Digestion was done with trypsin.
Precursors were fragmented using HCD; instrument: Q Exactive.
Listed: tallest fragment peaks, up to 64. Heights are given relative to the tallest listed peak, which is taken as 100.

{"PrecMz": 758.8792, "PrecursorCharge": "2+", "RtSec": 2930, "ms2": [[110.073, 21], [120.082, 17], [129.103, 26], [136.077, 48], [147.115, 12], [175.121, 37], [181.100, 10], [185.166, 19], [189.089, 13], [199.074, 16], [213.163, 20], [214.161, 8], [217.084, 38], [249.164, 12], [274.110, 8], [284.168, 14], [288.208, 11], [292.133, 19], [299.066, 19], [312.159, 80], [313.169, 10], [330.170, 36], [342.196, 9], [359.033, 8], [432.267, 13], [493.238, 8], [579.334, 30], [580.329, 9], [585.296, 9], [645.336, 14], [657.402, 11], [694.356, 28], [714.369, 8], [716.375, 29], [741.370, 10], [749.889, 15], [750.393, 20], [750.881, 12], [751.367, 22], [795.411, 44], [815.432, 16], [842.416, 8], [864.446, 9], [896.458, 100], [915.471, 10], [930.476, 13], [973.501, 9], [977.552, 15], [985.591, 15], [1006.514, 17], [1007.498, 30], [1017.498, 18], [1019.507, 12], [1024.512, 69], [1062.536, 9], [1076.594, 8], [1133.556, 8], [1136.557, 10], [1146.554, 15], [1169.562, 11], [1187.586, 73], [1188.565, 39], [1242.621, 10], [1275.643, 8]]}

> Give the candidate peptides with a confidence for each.
DTIYQTTDFSGIR
Chance of being right: 0.99
Not ruled out: none

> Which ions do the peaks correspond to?
120.082 is immonium F | 136.077 is immonium Y | 175.121 is y(1) | 189.089 is a(2) | 199.074 is b(2)-H2O | 217.084 is b(2) | 288.208 is y(2) | 292.133 is YQ internal | 312.159 is b(3)-H2O | 330.170 is b(3) | 432.267 is y(4) | 493.238 is b(4) | 579.334 is y(5) | 585.296 is y(10)-H2O(2+) | 694.356 is y(6) | 795.411 is y(7) | 896.458 is y(8) | 1006.514 is y(9)-H2O | 1007.498 is y(9)-NH3 | 1024.512 is y(9) | 1169.562 is y(10)-H2O | 1187.586 is y(10)

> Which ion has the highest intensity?
m/z 896.458 is labelled y(8), which refers to the last 8 residues (TTDFSGIR), charge 1+.

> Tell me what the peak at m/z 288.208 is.
The identity of the m/z 288.208 peak is y(2): the last 2 residues (IR), charge 1+.

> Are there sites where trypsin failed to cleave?
None were missed.